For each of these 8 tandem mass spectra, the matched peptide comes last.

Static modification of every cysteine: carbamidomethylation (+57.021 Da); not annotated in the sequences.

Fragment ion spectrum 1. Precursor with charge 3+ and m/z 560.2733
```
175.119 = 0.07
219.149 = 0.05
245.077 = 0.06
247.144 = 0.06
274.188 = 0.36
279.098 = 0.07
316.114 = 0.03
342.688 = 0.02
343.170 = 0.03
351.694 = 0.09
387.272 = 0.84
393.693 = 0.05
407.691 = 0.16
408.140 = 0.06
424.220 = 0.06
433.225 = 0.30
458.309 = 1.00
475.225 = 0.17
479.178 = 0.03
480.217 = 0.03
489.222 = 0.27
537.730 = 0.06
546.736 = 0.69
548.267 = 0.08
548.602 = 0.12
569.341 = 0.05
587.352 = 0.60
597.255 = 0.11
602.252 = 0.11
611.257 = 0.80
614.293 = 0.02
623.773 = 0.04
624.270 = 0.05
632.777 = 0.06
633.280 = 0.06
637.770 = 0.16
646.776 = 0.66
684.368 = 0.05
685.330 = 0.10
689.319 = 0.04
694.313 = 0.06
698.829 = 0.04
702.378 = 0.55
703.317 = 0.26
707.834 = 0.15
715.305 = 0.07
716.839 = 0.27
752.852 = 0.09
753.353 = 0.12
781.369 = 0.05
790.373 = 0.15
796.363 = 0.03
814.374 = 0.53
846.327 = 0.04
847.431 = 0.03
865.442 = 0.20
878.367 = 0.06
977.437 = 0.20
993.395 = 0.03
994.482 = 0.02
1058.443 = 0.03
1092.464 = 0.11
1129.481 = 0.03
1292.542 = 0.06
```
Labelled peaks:
175.12 → y1 +R
274.19 → y2 +V
387.27 → y3 +I
458.31 → y4 +A
587.35 → y5 +E
702.38 → y6 +D
351.69 → y6^2
865.44 → y7 +Y
433.23 → y7^2
994.48 → y8 +E
716.84 → y12^2
790.37 → y13^2 +F
247.14 → b2 +VF
614.29 → b5 +EHT
685.33 → b6 +A
343.17 → b6^2
814.37 → b7 +E
407.69 → b7^2
977.44 → b8 +Y
489.22 → b8^2
1092.46 → b9 +D
546.74 → b9^2
611.26 → b10^2 +E
1292.54 → b11 +A
646.78 → b11^2
703.32 → b12^2 +I
752.85 → b13^2 +V
569.34 → y5-H2O
684.37 → y6-H2O
342.69 → y6-H2O^2
847.43 → y7-H2O
424.22 → y7-H2O^2
707.83 → y12-H2O^2
781.37 → y13-H2O^2
796.36 → b7-H2O
480.22 → b8-H2O^2
537.73 → b9-H2O^2
602.25 → b10-H2O^2
637.77 → b11-H2O^2
694.31 → b12-H2O^2
219.15 → a2
245.08 → int. DE
279.10 → int. YD
316.11 → int. DEA
408.14 → int. EYD
479.18 → int. AEYD
753.35 → b13^2+i
What it could be:
1. VFEHTAEYDEAIVR - 99%
Formula: C75H111N19O25; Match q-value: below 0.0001

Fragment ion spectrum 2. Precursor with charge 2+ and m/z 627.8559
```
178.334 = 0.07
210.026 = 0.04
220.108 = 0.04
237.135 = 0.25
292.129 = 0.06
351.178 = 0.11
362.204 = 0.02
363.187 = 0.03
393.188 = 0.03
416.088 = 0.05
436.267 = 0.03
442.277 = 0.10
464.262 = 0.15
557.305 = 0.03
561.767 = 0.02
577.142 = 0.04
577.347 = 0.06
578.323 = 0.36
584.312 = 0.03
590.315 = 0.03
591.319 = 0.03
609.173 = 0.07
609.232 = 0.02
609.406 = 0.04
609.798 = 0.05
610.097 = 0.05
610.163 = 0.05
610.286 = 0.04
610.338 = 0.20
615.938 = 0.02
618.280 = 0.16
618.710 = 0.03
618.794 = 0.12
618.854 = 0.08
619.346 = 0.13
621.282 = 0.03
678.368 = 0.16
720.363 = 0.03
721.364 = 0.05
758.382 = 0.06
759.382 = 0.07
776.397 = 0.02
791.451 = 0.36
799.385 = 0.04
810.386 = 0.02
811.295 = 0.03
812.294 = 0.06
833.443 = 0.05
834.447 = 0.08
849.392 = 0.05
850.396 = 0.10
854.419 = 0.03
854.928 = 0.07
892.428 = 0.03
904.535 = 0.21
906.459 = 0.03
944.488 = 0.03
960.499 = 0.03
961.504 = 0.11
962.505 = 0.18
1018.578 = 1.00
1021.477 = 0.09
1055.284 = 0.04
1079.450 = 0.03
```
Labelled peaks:
363.19 → y3 +SEK
678.37 → y6 +TTL
791.45 → y7 +I
904.54 → y8 +I
1018.58 → y9 +N
578.32 → y10^2 +H
237.14 → b2 +VH
351.18 → b3 +N
464.26 → b4 +I
577.35 → b5 +I
436.27 → a4
618.85 → precursor-H2O^2
619.35 → precursor-NH3^2
What it could be:
1. VHNIITTLSEK - 99%
Formula: C55H95N15O18; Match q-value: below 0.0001

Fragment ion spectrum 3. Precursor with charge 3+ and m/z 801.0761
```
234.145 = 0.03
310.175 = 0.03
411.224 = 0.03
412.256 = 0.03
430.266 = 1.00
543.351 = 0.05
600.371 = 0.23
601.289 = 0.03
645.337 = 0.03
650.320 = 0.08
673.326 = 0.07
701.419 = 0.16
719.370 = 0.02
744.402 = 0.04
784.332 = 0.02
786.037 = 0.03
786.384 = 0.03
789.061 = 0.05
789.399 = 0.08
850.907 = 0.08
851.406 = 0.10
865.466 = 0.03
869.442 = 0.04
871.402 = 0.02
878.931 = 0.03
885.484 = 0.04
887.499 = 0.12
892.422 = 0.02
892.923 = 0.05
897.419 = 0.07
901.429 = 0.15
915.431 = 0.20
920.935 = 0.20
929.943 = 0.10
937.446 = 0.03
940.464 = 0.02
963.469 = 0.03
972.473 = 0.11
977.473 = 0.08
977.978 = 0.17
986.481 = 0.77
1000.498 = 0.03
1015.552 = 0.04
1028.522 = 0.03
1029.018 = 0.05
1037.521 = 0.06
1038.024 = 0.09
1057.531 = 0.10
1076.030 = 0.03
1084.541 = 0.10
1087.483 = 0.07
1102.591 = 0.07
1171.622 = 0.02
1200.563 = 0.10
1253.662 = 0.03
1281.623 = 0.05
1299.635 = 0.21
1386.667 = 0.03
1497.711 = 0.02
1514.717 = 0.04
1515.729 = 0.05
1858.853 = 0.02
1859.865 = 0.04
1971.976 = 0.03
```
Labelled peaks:
234.15 → y2 +SK
430.27 → y4 +PV
543.35 → y5 +I
600.37 → y6 +G
701.42 → y7 +T
887.50 → y8 +W
1015.55 → y9 +Q
1102.59 → y10 +S
1037.52 → y19^2
915.43 → b8
1087.48 → b10 +GD
1200.56 → b11 +I
1299.64 → b12 +V
1386.67 → b13 +S
1514.72 → b14 +Q
412.26 → y4-H2O
1028.52 → y19-H2O^2
310.18 → b3-H2O
411.22 → b4-H2O
784.33 → b7-H2O
897.42 → b8-H2O
1281.62 → b12-H2O
1029.02 → y19-H2O^2+i
1038.02 → y19^2+i
1515.73 → b14+i
What it could be:
1. EVVTDEEIGDIVSQWTGIPVSK - 99%
Formula: C106H169N25O38; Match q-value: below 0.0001

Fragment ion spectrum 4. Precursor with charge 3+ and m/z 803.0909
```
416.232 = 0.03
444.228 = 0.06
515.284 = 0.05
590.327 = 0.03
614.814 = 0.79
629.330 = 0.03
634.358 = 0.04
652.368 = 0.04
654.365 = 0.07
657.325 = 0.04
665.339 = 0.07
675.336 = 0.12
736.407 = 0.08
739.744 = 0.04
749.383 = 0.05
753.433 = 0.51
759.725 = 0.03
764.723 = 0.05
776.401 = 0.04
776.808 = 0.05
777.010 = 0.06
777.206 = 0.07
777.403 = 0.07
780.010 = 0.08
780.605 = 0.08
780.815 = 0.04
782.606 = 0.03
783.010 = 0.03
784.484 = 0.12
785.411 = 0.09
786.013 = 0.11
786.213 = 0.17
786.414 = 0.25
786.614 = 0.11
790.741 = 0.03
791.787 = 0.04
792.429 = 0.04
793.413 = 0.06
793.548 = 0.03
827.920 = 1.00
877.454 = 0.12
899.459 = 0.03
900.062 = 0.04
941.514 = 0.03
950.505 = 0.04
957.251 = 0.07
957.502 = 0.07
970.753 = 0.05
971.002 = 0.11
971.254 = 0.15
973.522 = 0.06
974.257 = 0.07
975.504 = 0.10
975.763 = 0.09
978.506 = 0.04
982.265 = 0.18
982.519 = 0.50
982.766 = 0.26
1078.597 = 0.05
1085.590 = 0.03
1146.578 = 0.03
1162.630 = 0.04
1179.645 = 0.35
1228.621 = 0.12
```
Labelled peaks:
749.38 → y6
1228.62 → y11
614.81 → y11^2
665.34 → y12^2 +T
827.92 → y15^2 +PEV
877.45 → y16^2 +V
982.52 → y18^2 +PI
444.23 → b4
654.37 → b6 +PI
753.43 → b7 +V
1078.60 → b10 +PEV
1179.65 → b11 +T
973.52 → y18-H2O^2
736.41 → b7-NH3
416.23 → a4
What it could be:
1. VMNVPIVPEVTPPDGLYDINPK - 90%
Formula: C110H175N25O33S; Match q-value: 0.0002

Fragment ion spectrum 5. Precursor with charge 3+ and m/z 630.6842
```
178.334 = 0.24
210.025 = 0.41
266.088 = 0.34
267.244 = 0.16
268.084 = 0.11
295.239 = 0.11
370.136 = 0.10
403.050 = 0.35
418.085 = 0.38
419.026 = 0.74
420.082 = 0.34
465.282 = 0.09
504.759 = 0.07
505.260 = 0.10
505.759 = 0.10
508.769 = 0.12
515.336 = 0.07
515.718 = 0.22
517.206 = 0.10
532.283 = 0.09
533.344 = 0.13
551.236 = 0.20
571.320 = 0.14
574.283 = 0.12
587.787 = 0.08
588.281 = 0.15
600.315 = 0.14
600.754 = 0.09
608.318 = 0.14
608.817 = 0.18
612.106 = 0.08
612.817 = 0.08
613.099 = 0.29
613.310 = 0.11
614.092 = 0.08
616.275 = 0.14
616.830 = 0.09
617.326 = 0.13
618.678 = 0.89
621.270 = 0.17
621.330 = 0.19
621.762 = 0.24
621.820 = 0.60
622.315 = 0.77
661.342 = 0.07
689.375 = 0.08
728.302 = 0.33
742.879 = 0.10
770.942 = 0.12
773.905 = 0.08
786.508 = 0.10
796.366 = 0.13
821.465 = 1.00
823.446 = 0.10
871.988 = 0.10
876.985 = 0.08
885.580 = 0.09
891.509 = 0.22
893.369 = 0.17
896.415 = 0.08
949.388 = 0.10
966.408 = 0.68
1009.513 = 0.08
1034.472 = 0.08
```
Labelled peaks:
786.51 → y7
885.58 → y8 +V
770.94 → y13^2
821.47 → y14^2 +T
871.99 → y15^2 +T
What it could be:
1. FTTFEHIEVSQLIVVK - 90%
Formula: C89H140N20O25; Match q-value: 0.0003

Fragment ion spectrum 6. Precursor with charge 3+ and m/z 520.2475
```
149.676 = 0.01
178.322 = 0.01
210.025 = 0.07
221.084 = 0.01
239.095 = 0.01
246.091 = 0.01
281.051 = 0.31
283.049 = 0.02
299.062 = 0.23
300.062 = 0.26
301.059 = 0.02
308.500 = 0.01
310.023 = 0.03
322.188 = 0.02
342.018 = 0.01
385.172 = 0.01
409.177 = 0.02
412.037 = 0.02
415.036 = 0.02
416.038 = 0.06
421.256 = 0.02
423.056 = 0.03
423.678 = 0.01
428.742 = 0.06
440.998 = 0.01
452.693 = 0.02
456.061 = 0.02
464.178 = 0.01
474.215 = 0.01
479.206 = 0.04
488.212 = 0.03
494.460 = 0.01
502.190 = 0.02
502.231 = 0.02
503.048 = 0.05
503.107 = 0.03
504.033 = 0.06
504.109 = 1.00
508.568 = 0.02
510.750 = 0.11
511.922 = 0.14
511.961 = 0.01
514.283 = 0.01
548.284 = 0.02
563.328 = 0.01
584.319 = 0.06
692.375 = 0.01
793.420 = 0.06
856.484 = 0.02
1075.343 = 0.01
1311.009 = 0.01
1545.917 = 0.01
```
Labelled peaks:
421.26 → y3 +FVR
584.32 → y4 +Y
548.28 → y9^2
464.18 → b4
What it could be:
1. YGENPQQSAYFVR - 90%
Formula: C70H99N19O22; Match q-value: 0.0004

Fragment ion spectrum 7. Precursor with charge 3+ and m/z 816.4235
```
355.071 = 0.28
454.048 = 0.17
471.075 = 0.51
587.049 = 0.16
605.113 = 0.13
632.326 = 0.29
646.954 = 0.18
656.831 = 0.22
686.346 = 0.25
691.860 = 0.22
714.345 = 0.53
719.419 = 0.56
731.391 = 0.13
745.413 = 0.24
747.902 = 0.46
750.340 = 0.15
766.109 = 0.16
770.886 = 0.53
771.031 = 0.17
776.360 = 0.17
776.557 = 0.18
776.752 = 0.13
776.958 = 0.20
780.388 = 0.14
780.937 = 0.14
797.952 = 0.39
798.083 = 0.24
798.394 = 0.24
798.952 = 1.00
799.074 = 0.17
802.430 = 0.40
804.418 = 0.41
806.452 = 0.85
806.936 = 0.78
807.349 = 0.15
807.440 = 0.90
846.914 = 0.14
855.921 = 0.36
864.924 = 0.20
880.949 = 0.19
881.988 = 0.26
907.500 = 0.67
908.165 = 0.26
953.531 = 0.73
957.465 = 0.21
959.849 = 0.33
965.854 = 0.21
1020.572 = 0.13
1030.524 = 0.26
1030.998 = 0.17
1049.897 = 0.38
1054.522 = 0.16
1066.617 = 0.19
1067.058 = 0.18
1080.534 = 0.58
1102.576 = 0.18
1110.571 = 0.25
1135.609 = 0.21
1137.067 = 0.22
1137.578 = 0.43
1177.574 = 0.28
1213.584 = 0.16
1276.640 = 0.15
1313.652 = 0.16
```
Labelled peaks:
719.42 → y6
806.45 → y7 +S
907.50 → y8 +T
1135.61 → y10 +DL
1110.57 → y20^2
1213.58 → b11
656.83 → b12^2 +V
714.35 → b13^2 +D
770.89 → b14^2 +L
864.92 → b16^2 +TS
957.47 → b18^2 +GQ
1031.00 → b19^2 +F
1080.53 → b20^2 +V
1137.07 → b21^2 +L
855.92 → b16-H2O^2
What it could be:
1. VQLYIEGHSEGVDLTSGQFVLR - 99%
Formula: C109H171N29O35; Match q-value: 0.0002

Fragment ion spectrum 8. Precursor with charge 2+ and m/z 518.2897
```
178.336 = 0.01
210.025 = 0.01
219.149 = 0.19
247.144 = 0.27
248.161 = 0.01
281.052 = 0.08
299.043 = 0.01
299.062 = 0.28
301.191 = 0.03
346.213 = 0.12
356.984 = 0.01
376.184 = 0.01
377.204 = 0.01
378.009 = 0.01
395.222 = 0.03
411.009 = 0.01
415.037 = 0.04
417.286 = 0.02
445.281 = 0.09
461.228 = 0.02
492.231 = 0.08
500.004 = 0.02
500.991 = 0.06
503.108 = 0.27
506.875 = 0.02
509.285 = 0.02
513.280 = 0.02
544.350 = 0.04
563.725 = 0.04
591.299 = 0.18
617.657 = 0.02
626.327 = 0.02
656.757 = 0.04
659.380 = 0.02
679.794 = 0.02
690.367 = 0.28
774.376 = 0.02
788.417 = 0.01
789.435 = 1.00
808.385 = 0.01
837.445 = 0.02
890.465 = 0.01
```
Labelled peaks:
248.16 → y2 +TK
377.20 → y3 +E
492.23 → y4 +D
591.30 → y5 +V
690.37 → y6 +V
789.44 → y7 +V
395.22 → y7^2
247.14 → b2 +FV
346.21 → b3 +V
445.28 → b4 +V
544.35 → b5 +V
659.38 → b6 +D
788.42 → b7 +E
219.15 → a2
417.29 → a4
509.29 → precursor-H2O^2
What it could be:
1. FVVVVDETK - 99%
Formula: C48H78N10O15; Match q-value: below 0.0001

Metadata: Biological source: Staphylococcus aureus. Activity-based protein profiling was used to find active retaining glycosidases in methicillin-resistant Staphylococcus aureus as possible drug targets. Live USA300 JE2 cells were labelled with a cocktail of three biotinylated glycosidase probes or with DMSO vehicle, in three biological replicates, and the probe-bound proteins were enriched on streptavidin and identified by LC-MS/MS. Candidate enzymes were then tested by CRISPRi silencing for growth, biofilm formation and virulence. Recorded for this sample: strain: USA300 JE2; material: cells; medium: tryptic soy agar with 100 mM MgCl2; time: 24 h growth; extract: streptavidin enrichment of probe-labelled proteins. The protease here was trypsin. Recorded with CID fragmentation (instrument: LTQ Orbitrap).